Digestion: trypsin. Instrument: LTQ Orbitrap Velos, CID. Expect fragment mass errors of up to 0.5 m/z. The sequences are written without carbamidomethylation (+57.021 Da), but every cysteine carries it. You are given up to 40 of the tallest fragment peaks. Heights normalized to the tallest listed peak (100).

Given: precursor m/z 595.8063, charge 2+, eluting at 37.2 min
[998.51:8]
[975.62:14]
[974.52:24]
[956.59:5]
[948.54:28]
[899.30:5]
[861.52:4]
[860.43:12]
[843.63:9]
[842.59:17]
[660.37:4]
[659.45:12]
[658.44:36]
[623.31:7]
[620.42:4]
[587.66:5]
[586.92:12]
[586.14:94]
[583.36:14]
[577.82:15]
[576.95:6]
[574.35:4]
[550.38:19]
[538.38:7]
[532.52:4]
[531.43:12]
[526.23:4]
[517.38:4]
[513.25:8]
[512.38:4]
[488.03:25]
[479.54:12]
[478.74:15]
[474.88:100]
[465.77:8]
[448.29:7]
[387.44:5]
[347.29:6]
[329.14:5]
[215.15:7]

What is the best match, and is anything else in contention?
ELPDGEYLVR
How sure: 99%
Alternative assignments: none found

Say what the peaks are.
215.15,a2
387.44,y3
465.77,y8-H2O++
474.88,y8++
512.38,b5
531.43,y9++
550.38,y4
623.31,b6-H2O
899.30,b8-H2O
948.54,y8
998.51,b9-H2O